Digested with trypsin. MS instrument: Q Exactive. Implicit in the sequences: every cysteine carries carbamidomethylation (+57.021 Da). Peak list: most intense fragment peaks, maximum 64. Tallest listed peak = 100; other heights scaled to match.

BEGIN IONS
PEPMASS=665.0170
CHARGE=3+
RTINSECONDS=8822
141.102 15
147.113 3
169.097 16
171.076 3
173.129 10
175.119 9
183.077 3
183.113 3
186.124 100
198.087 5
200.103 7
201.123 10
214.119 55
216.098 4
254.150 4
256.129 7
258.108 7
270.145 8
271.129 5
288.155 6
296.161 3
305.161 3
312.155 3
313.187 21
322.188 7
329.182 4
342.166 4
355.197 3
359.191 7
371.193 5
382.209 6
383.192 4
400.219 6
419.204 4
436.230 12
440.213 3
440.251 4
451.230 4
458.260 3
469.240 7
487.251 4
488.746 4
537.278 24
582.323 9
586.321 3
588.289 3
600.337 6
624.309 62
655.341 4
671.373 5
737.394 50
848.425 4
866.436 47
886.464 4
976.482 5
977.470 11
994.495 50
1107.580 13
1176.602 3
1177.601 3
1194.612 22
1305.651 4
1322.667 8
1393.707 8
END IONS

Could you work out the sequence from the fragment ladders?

The precursor appears at m/z 665.0170 with charge 3+; its neutral mass is 1992.029 Da.

The y series is read from the C-terminus and starts from water plus a proton (19.018):
y1 175.119: +156.101 = R
y2 322.188: +147.069 = F
y3 436.230: +114.042 = N
y4 537.278: +101.048 = T
y5 624.309: +87.031 = S
y6 737.394: +113.085 = L/I
y7 866.436: +129.042 = E
y8 994.495: +128.059 = Q
y9 1107.580: +113.085 = L/I
y10 1194.612: +87.032 = S
y11 1322.667: +128.055 = Q
y12 1393.707: +71.040 = A
MH+ exceeds the last y ion by 599.33, corresponding to an open gap

b ladder (N-terminus first), start = proton (1.007):
b2 214.119: +213.112 = tentatively G + R, or N + V, order unknown
b3 313.187: +99.068 = V
b4 400.219: +87.032 = S
b5 487.251: +87.032 = S
b6 600.337: +113.086 = L/I
b7 671.373: +71.036 = A
b9 886.464: +215.091 = tentatively N + T, or Q + S, order unknown

Sequence with mass gaps: (213.112 Da)VSSLAQSLQELSTNFR. I and L are not distinguished.

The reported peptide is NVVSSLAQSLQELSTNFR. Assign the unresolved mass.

213.112 Da is NV, whose residues add up to 213.111.
The peptide's calculated mass is 1992.028 Da.

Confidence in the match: very high, 99%
Assigned peaks: 173.129 = SL-CO internal, 175.119 = y1, 183.113 = SL-H2O internal, 186.124 = a2, 198.087 = QS-H2O internal, 200.103 = AQ internal, 201.123 = SL internal, 214.119 = b2, 216.098 = QS internal, 258.108 = QE internal, 270.145 = SSL-H2O internal, 288.155 = SSL internal, 296.161 = b3-NH3, 305.161 = y2-NH3, 313.187 = b3, 322.188 = y2, 329.182 = QSL internal, 359.191 = SSLA internal, 371.193 = LQE internal, 382.209 = b4-H2O, 383.192 = b4-NH3, 400.219 = b4, 419.204 = y3-NH3, 436.230 = y3, 469.240 = b5-H2O, 487.251 = b5, 488.746 = y8-H2O++, 537.278 = y4, 582.323 = b6-H2O, 600.337 = b6, 624.309 = y5, 671.373 = b7, 737.394 = y6, 848.425 = y7-H2O, 866.436 = y7, 886.464 = b9, 976.482 = y8-H2O, 977.470 = y8-NH3, 994.495 = y8, 1107.580 = y9, 1176.602 = y10-H2O, 1177.601 = y10-H2O iso1, 1194.612 = y10, 1305.651 = y11-NH3, 1322.667 = y11, 1393.707 = y12